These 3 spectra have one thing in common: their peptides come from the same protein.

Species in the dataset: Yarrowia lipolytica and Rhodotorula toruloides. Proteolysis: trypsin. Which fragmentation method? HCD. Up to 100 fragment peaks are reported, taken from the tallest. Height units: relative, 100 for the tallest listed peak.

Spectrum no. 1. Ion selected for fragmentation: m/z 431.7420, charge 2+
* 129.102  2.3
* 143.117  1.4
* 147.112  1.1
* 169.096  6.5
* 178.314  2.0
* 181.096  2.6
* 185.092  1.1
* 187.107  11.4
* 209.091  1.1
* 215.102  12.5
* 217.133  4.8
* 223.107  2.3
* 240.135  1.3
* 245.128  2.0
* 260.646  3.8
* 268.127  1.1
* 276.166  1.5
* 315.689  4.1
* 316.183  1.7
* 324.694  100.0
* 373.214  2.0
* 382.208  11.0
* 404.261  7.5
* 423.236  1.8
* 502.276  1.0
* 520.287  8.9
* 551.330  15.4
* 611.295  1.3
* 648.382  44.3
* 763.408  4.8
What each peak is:
y1-H2O	129.102
y1	147.112
a2	187.107
b2	215.102
int PF-CO	217.133
int PF	245.128
y4²⁺	276.166
y5-H2O²⁺	315.689
y5-NH3²⁺	316.183
y5²⁺	324.694
y6²⁺	382.208
y3	404.261
int PFTR	502.276
y4	551.330
y5	648.382
y6	763.408
Leading candidate: VDPFTRK (0.99)

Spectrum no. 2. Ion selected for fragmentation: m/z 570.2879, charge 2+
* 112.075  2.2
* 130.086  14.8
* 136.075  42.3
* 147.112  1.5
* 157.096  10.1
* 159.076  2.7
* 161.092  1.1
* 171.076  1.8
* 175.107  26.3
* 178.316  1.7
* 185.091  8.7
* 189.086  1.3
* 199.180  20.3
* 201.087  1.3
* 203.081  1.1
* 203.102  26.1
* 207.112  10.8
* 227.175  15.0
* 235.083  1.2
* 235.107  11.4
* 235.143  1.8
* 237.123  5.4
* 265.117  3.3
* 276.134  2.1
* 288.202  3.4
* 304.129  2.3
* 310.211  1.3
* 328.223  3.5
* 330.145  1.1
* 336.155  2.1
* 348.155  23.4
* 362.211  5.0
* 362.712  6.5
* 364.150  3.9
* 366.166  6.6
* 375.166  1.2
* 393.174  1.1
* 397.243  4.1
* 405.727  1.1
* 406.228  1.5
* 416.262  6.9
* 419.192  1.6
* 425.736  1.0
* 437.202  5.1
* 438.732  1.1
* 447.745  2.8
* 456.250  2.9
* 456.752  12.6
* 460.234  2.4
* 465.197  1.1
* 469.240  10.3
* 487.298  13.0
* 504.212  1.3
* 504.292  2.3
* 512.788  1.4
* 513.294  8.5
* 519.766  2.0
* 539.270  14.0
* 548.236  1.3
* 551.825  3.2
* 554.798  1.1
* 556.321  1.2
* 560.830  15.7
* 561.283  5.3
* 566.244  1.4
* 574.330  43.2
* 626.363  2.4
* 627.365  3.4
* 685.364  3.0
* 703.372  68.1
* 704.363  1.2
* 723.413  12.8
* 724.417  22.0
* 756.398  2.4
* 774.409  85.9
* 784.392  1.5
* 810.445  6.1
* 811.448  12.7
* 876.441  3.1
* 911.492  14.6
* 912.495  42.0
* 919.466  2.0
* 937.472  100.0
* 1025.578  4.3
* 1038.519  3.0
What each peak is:
immonium Y	136.075
int SA	159.076
a2	175.107
b2-H2O	185.091
int AQ(deam)	201.087
b2	203.102
int YA-CO	207.112
int YA	235.107
int TY-CO	237.123
int TY	265.117
y2	288.202
int TYA	336.155
b3-H2O	348.155
int YAQ(deam)	364.150
b3	366.166
y3	416.262
b4-H2O	419.192
b4	437.202
y8-H2O²⁺	460.234
int TYAQ(deam)	465.197
y8²⁺	469.240
y4	487.298
y9²⁺	519.766
b5-H2O	548.236
y5-H2O	556.321
parent-H2O²⁺	561.283
b5	566.244
y5	574.330
y6-H2O	685.364
y6	703.372
y7-H2O	756.398
y7	774.409
y8-H2O	919.466
y8	937.472
y9	1038.519
Leading candidate: TTYAQ(deam)SAQIR (0.99)

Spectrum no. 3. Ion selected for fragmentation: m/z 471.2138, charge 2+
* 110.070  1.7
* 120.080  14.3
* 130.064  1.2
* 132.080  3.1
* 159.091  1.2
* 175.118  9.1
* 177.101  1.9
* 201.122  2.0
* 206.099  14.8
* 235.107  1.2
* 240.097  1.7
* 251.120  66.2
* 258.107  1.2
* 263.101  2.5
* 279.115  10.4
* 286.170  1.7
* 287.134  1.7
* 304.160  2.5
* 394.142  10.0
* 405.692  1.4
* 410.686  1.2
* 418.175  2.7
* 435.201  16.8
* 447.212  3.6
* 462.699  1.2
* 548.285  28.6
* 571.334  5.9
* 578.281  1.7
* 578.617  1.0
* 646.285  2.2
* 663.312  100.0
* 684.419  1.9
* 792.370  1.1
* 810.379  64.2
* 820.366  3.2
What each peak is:
immonium F	120.080
y1	175.118
int FD-CO	235.107
a2	251.120
int FD	263.101
b2	279.115
y2-NH3	287.134
y2	304.160
b3	394.142
y6²⁺	405.692
y3-NH3	418.175
y3	435.201
parent-NH3²⁺	462.699
y4	548.285
y5-NH3	646.285
y5	663.312
y6-H2O	792.370
y6	810.379
Leading candidate: MFDIMQ(deam)R (0.99)

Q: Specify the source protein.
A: Small ribosomal subunit protein eS1 (RPS1, A0A511K9V3, Rhodotorula toruloides).

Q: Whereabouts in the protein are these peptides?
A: VDPFTRK (1004-1010), TTYAQSAQIR (1136-1145), MFDIMQR (1151-1157).

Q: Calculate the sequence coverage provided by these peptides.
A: In residues: 24 of 1237, or 2%.